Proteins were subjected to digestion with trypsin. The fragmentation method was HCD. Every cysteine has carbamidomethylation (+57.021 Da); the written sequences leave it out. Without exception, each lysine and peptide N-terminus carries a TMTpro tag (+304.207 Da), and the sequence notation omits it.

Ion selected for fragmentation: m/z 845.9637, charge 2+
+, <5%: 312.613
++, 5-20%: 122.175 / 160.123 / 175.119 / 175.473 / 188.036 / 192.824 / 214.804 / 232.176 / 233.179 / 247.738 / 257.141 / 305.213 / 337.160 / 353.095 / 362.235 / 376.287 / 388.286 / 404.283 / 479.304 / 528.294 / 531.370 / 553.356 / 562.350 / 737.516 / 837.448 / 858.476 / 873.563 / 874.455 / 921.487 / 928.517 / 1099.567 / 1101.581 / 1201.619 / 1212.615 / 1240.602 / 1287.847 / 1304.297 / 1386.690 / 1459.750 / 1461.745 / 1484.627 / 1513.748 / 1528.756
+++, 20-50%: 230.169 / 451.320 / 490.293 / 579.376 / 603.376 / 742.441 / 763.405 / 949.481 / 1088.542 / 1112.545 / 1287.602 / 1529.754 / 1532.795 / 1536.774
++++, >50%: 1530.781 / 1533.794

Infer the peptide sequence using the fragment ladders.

The 2+ precursor ion, m/z 845.9637, has neutral mass 1689.913 Da.

y ions, from the C-terminus, starting at water plus a proton (19.018):
y1 451.320: +432.302 = K(+304.21)
y2 579.376: +128.056 = Q
y3 742.441: +163.065 = Y
y4 928.517: +186.076 = W
y5 1088.542: +160.025 = C(+57.02)
y6 1201.619: +113.077 = L/I
From: last y ion; to: whole peptide (MH+); difference: 489.30 = possibly A + N, or G + Q, after taking off the terminal +304.21 (order not shown)

From the N-terminus, the b series, with one proton (1.007) as its origin:
b1 362.235: +361.228 = G with the terminal +304.21
b2 490.293: +128.058 = Q
b3 603.376: +113.083 = L/I
b4 763.405: +160.029 = C(+57.02)
b5 949.481: +186.076 = W
b6 1112.545: +163.064 = Y
b7 1240.602: +128.057 = Q
Taking water and the last b ion from MH+ leaves 432.31 = K(+304.21)

So the match is GQICWYQK, and its mass works out to 1689.916 Da. These steps cannot tell L from I.

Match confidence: near certain
Labelled peaks: {"305.213": "cleaved tag", "362.235": "b1", "451.320": "y1", "490.293": "b2", "562.350": "y2-NH3", "579.376": "y2", "603.376": "b3", "742.441": "y3", "763.405": "b4", "837.448": "prec-NH3²⁺", "921.487": "a5", "928.517": "y4", "949.481": "b5", "1088.542": "y5", "1112.545": "b6", "1201.619": "y6", "1212.615": "a7", "1240.602": "b7"}